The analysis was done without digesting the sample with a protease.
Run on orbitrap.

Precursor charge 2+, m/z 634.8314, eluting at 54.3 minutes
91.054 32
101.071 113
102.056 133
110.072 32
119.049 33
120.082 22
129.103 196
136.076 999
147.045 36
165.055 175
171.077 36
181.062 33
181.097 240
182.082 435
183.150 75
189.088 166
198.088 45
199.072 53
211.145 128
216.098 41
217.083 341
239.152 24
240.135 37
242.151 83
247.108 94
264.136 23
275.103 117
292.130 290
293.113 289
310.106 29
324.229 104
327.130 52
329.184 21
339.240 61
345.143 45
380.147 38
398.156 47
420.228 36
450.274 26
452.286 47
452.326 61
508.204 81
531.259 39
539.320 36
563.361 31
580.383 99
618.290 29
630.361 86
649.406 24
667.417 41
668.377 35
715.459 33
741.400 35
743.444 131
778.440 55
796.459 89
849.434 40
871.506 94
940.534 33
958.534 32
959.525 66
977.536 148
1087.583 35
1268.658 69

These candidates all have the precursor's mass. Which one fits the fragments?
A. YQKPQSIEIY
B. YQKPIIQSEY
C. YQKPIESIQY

Candidate B. Totals of matched b and y ions: 6 for A, 11 for B and 8 for C.

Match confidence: confident
Peaks accounted for:
m/z 182.082: y1
m/z 398.156: y3
m/z 849.434: y7
m/z 977.536: y8
m/z 292.130: b2
m/z 420.228: b3
m/z 630.361: b5
m/z 743.444: b6
m/z 871.506: b7
m/z 958.534: b8
m/z 1087.583: b9
m/z 293.113: y2-H2O
m/z 380.147: y3-H2O
m/z 508.204: y4-H2O
m/z 959.525: y8-H2O
m/z 275.103: b2-NH3
m/z 940.534: b8-H2O
m/z 264.136: a2
m/z 1268.658: precursor
m/z 183.150: int(PI-CO)
m/z 189.088: int(SE-CO)
m/z 198.088: int(QS-H2O)
m/z 199.072: int(SE-H2O)
m/z 211.145: int(PI)
m/z 216.098: int(QS)
m/z 217.083: int(SE)
m/z 242.151: int(IQ)
m/z 324.229: int(PII)
m/z 327.130: int(QSE-H2O)
m/z 329.184: int(IQS)
m/z 339.240: int(KPI)
m/z 345.143: int(QSE)
m/z 452.286: int(PIIQ)
m/z 452.326: int(KPII)
m/z 539.320: int(PIIQS)
m/z 101.071: imm. Q
m/z 102.056: imm. E
m/z 136.076: imm. Y